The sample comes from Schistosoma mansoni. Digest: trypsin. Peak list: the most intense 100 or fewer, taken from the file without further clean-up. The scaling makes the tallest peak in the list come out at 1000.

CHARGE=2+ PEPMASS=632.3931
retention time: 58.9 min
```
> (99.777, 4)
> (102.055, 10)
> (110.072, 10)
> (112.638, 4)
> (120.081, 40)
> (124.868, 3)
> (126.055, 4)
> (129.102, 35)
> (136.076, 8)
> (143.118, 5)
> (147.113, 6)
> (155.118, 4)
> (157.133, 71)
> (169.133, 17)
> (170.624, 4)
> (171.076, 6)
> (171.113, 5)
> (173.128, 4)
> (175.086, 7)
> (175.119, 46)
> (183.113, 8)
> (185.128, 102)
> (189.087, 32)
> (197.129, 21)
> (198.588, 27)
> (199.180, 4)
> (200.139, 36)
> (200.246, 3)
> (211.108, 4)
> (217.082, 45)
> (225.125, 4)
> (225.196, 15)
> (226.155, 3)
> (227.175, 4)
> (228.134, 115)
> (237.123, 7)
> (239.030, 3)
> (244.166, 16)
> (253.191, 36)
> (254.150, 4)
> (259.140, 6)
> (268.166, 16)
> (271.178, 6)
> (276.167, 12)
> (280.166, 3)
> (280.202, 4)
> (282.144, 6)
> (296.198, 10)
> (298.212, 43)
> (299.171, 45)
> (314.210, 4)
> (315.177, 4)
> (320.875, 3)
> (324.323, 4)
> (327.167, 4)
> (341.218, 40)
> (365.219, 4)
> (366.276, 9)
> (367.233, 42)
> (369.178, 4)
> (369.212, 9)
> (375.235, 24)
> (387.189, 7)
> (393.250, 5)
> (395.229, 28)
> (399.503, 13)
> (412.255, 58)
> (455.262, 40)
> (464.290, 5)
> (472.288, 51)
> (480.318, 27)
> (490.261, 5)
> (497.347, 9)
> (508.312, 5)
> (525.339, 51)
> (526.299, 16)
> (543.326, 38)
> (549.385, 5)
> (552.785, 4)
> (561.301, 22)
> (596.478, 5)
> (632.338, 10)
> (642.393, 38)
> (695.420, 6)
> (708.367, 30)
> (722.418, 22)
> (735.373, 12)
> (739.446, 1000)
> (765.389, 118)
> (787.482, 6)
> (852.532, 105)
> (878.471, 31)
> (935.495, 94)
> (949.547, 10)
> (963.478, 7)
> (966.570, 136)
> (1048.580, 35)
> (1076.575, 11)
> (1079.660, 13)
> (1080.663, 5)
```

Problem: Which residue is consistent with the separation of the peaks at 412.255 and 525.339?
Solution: The gap is 113.084, which matches leucine or isoleucine (L/I), residue mass 113.084.

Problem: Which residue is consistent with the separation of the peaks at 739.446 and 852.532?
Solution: Gap: 113.086 | Match: leucine or isoleucine (L/I) | Residue mass: 113.084

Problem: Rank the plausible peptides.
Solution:
1. ALLNLPVAPVTR (confidence 99%)

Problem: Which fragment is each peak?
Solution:
* 143.118 = internal-VA-28
* 157.133 = a(2)
* 169.133 = internal-PV-28
* 171.113 = internal-VA
* 175.119 = y(1)
* 185.128 = b(2)
* 197.129 = internal-PV
* 199.180 = internal-LL-28
* 200.139 = internal-LN-28
* 227.175 = internal-LL
* 228.134 = internal-LN
* 259.140 = y(2)-17
* 268.166 = internal-PVA
* 276.167 = y(2)
* 280.202 = b(3)-18
* 298.212 = b(3)
* 341.218 = internal-LLN
* 365.219 = internal-PVAP
* 367.233 = internal-VAPV
* 369.212 = internal-APVT
* 375.235 = y(3)
* 395.229 = b(4)-17
* 412.255 = b(4)
* 455.262 = y(4)-17
* 464.290 = internal-PVAPV
* 472.288 = y(4)
* 497.347 = a(5)
* 508.312 = b(5)-17
* 525.339 = b(5)
* 526.299 = y(5)-17
* 543.326 = y(5)
* 642.393 = y(6)
* 722.418 = y(7)-17
* 739.446 = y(7)
* 852.532 = y(8)
* 949.547 = y(9)-17
* 966.570 = y(9)
* 1079.660 = y(10)
* 1080.663 = y(10) M+1
Probable co-eluting peptide: SELGLGFADSLR [z=2] - b(2) 217.082, b(4) 387.189, y(4) 490.261, y(5) 561.301, y(6) 708.367, y(7) 765.389, y(8) 878.471, y(9) 935.495, y(10) 1048.580